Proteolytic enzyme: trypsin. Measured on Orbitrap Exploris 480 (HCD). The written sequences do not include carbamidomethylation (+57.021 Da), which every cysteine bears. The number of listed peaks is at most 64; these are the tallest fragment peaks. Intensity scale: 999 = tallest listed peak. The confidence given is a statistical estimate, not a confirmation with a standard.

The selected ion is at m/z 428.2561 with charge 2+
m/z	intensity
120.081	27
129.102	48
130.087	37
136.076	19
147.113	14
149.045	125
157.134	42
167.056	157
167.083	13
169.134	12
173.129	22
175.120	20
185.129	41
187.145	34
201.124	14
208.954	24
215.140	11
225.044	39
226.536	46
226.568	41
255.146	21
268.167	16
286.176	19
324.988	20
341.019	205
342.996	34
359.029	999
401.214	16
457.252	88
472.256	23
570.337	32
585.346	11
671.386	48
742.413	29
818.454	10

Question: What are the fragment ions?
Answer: 175.120 -> y1+; 457.252 -> y5+; 570.337 -> y6+; 671.386 -> y7+; 742.413 -> y8+; 185.129 -> b2+; 286.176 -> b3+; 255.146 -> y2-NH3+; 268.167 -> b3-H2O+; 157.134 -> a2+

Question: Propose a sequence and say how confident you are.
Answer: IATLGGAPR [0.99]

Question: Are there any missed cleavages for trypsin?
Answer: Zero missed sites.

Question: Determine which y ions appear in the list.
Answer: y1, y5, y6, y7 and y8.